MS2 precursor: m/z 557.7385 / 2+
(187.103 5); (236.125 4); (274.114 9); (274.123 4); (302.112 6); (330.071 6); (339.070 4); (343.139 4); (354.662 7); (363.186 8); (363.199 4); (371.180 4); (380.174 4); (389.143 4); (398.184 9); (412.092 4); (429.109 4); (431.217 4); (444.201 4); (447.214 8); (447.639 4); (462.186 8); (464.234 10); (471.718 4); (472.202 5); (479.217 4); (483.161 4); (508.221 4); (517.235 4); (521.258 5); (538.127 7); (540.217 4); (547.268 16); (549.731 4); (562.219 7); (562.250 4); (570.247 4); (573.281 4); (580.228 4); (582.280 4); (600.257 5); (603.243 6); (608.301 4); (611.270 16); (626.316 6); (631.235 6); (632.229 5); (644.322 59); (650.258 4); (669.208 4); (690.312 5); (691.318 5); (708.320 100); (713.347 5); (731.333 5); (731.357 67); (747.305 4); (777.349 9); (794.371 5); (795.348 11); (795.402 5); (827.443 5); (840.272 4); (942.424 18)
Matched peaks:
y3	363.186
y4	464.234
y5	611.270
y6	708.320
y6(2+)	354.662
y7	795.348
y7(2+)	398.184
y8	942.424
y8(2+)	471.718
y4-NH3	447.214
y5-CH4SO	547.268
y6-CH4SO	644.322
y6-H2O	690.312
y7-CH4SO	731.357
y7-H2O	777.349
b3-H2O	302.112
b4-H2O	389.143
PM(ox)TSE internal	562.219
Likeliest peptide: GDFSPM(ox)TSEK - 99%
Modifications: oxidation on M6
Calculated mass: 1113.4648 Da
Intensity explained: 63%
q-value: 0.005

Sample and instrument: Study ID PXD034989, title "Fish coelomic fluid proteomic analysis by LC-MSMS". Protein digestion was performed with trypsin. The spectra were recorded on timsTOF Pro.